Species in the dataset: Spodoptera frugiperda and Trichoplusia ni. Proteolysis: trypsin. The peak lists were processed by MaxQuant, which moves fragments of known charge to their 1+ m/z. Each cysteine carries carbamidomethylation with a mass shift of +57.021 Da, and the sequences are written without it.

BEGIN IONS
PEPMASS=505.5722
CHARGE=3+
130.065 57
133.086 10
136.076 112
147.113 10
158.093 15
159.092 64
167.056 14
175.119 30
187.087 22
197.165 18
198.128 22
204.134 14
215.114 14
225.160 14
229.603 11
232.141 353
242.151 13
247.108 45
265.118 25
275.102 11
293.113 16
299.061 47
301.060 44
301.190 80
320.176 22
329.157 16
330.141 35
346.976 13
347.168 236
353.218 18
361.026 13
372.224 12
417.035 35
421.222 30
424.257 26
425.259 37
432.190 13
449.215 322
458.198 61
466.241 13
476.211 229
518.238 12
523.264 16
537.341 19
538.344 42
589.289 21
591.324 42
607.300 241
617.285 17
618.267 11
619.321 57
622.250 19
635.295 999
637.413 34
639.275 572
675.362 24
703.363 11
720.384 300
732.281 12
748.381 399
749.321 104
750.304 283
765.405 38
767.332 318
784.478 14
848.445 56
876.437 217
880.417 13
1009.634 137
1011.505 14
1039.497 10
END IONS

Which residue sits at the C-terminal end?
R = arginine.

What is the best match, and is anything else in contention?
RYEWIEYENGR
Confidence in the match: 0.99

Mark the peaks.
136.08 [Y immonium] | 158.09 [y1-NH3] | 159.09 [W immonium] | 175.12 [y1] | 215.11 [y2-NH3] | 229.60 [y4-NH3++] | 232.14 [y2] | 265.12 [internal-YE-CO] | 275.10 [internal-YE-H2O] | 293.11 [internal-YE] | 320.18 [b2] | 329.16 [y3-NH3] | 421.22 [a3] | 432.19 [b3-NH3] | 449.22 [b3] | 458.20 [y4-NH3] | 607.30 [a4] | 617.29 [b4-H2O] | 618.27 [b4-NH3] | 635.30 [b4] | 720.38 [a5] | 748.38 [b5] | 749.32 [y6-H2O] | 750.30 [y6-NH3] | 767.33 [y6] | 880.42 [y7]

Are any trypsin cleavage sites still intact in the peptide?
Uncut after R1; total 1.

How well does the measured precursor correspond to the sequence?
Theoretical m/z 505.5723; mass error -0.1 ppm.

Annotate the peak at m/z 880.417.
m/z 880.417, ion y7, the last 7 residues (IEYENGR), charge 1+.

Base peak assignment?
That peak, m/z 635.295, is b4: the first 4 residues (RYEW), charge 1+.